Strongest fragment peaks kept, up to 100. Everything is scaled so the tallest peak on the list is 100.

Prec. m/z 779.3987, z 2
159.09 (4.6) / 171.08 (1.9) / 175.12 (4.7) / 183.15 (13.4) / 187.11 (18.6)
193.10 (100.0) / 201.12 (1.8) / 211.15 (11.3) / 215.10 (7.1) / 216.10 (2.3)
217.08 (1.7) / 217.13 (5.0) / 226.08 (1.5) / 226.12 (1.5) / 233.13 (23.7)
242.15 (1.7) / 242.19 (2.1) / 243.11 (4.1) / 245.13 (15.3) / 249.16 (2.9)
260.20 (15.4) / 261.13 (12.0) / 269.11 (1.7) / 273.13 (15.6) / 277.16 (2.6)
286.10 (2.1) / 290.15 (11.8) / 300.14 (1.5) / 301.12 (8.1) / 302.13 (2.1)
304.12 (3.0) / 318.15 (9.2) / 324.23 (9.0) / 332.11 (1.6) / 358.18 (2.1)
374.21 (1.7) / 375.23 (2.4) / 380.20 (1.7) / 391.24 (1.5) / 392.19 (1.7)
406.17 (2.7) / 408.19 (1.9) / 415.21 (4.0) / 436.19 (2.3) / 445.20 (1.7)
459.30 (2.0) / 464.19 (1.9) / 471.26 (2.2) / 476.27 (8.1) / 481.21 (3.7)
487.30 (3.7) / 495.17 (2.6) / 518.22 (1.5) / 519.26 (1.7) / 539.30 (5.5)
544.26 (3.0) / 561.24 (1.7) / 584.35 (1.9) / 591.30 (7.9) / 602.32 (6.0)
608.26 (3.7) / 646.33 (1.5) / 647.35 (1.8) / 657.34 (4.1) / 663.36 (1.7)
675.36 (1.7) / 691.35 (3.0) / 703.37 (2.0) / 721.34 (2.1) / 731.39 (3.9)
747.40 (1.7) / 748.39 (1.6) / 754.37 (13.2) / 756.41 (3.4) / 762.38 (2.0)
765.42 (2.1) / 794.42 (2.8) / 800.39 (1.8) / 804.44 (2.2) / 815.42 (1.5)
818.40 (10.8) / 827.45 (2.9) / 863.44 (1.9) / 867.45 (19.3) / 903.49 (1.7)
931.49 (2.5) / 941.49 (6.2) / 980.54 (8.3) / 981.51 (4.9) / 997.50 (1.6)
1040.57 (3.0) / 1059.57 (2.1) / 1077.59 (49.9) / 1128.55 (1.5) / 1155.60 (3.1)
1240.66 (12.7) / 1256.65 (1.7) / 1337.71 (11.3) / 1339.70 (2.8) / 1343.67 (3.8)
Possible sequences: {"(cam)-YPYPILYDTDLK": 0.75}
Measured neutral mass: 1556.783 Da
Annotated peaks:
- 183.15: int. PI-CO
- 193.10: a1
- 211.15: int. PI
- 217.08: int. DT
- 233.13: int. PY-CO
- 242.19: y2-H2O
- 249.16: int. LY-CO
- 260.20: y2
- 261.13: int. PY
- 277.16: int. LY
- 290.15: a2
- 300.14: b2-H2O
- 318.15: b2
- 324.23: int. PIL
- 332.11: int. DTD
- 358.18: int. PYP
- 374.21: int. YPI
- 375.23: y3
- 392.19: int. LYD
- 445.20: int. DTDL
- 471.26: int. PYPI
- 476.27: y4
- 481.21: b3
- 487.30: int. YPIL
- 495.17: int. YDTD
- 539.30: y9++
- 591.30: y5
- 602.32: int. PILYD
- 691.35: b5
- 703.37: int. PILYDT
- 754.37: y6
- 804.44: b6
- 867.45: y7
- 980.54: y8
- 1059.57: y9-H2O
- 1077.59: y9
- 1240.66: y10
- 1337.71: y11

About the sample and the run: organism=Bombyx mori. The proteins had been digested by trypsin. The measurements used Orbitrap Exploris 480 as the mass spectrometer and HCD for fragmentation.